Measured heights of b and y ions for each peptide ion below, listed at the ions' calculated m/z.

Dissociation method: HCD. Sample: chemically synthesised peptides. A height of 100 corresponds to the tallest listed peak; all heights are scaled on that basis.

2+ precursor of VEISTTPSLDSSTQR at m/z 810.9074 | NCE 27
175.119 1 y1
229.118 29 b2
303.178 1 y2
342.202 8 b3
404.225 1 y3
429.234 4 b4
491.257 2 y4
495.746 9 y9^2
530.282 1 b5
546.270 3 y10^2
578.289 7 y5
596.794 1 y11^2
631.330 2 b6
640.310 1 y12^2
693.316 6 y6
696.852 4 y13^2
761.373 1 y14^2
806.400 2 y7
815.415 1 b8
893.432 4 y8
990.485 100 y9
1043.526 1 b10
1091.533 20 y10
1130.558 1 b11
1192.580 14 y11
1279.612 21 y12
1392.697 5 y13

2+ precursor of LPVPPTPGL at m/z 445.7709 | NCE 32
132.102 30 y1
189.123 5 y2
211.144 16 b2
286.176 100 y3
310.213 5 b3
387.224 4 y4
407.265 11 b4
504.318 3 b5
581.329 7 y6
605.366 26 b6
759.440 14 b8

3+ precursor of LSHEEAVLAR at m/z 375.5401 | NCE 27
175.119 23 y1
180.124 6 y3^2
201.123 1 b2
229.658 2 y4^2
234.116 1 b4^2
246.156 35 y2
298.637 3 b5^2
334.156 3 b6^2
338.182 6 b3
359.240 100 y3
440.232 1 b8^2
458.309 21 y4
462.749 6 y8^2
467.225 4 b4
506.265 14 y9^2
529.346 8 y5
596.267 15 b5
658.388 5 y6
667.305 39 b6
766.373 5 b7
787.431 10 y7

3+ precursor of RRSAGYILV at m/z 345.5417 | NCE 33
118.086 39 y1
231.170 8 y2
264.654 39 b5^2
346.185 100 b6^2
402.727 23 b7^2
528.300 14 b5
691.363 43 b6
804.448 6 b7

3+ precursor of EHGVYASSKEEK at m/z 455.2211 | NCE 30
147.113 65 y1
267.109 79 b2
276.155 19 y2
354.182 65 y6^2
423.199 22 b4
471.232 80 y8^2
480.233 28 b9^2
549.277 100 y10^2
586.262 77 b5
620.325 37 y5
707.357 82 y6
778.394 40 y7
941.457 37 y8

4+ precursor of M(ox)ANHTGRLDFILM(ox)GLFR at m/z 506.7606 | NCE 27
175.119 3 y1
218.139 1 y3^2
320.168 8 y5^2
322.187 13 y2
338.159 1 b9^3
376.710 8 y6^2
435.271 5 y3
470.182 1 b4
492.293 53 y4
506.735 26 b9^2
511.583 2 b13^3
580.269 84 b10^2
626.333 1 y16^3
636.811 100 b11^2
639.328 44 y5
693.353 38 b12^2
752.412 8 y6
766.871 2 b13^2
795.382 8 b14^2
1012.463 1 b9
1159.531 1 b10
1272.615 1 b11

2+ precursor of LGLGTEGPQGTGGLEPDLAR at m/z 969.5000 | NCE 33
171.113 10 b2
175.119 20 y1
246.156 10 y2
341.218 6 b4
359.240 42 y3
474.267 6 y4
571.309 100 b6
571.320 100 y5
655.839 22 y13^2
684.349 10 y14^2
700.362 24 y6
813.446 7 y7
827.905 7 y17^2
870.468 24 y8
884.447 6 y18^2
927.489 61 y9
1028.537 27 y10
1085.559 61 y11
1213.617 10 y12
1310.670 58 y13
1367.680 88 b15
1367.691 88 y14
1496.734 27 y15
1654.803 7 y17

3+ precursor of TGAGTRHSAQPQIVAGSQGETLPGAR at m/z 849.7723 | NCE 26
175.119 5 y1
303.178 3 y3
400.230 47 y4
484.239 14 b10^2
513.314 6 y5
532.765 9 b11^2
572.291 6 y12^2
596.794 88 b12^2
614.362 11 y6
621.826 5 y13^2
653.337 100 b13^2
702.871 82 b14^2
738.389 69 b15^2
743.405 10 y7
766.900 15 b16^2
790.923 23 y16^2
800.426 41 y8
810.416 14 b17^2
874.445 16 b18^2
902.956 6 b19^2
928.485 17 y9
967.470 54 b10
967.477 54 b20^2
1015.517 20 y10
1018.001 8 b21^2
1072.538 70 y11
1074.543 20 b22^2
1143.575 68 y12
1192.582 5 b12
1242.644 27 y13
1305.666 6 b13
1355.728 8 y14
1404.734 3 b14

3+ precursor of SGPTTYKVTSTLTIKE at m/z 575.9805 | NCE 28
145.061 23 b2
148.060 32 y1
242.114 6 b3
245.647 3 y4^2
276.155 50 y2
302.189 6 y5^2
343.161 9 b4
352.713 4 y6^2
368.187 5 b7^2
389.239 14 y3
396.229 12 y7^2
417.721 4 b8^2
444.209 7 b5
446.753 4 y8^2
468.245 14 b9^2
490.287 58 y4
496.287 2 y9^2
511.761 2 b10^2
560.335 11 y10^2
603.371 37 y5
607.272 7 b6
641.866 28 y11^2
692.390 59 y12^2
704.419 27 y6
735.367 12 b7
742.914 56 y13^2
789.940 4 b15^2
791.440 100 y14^2
791.451 100 y7
819.951 14 y15^2
834.436 19 b8
892.499 28 y8
935.483 8 b9
991.567 13 y9
1022.515 5 b10
1123.563 6 b11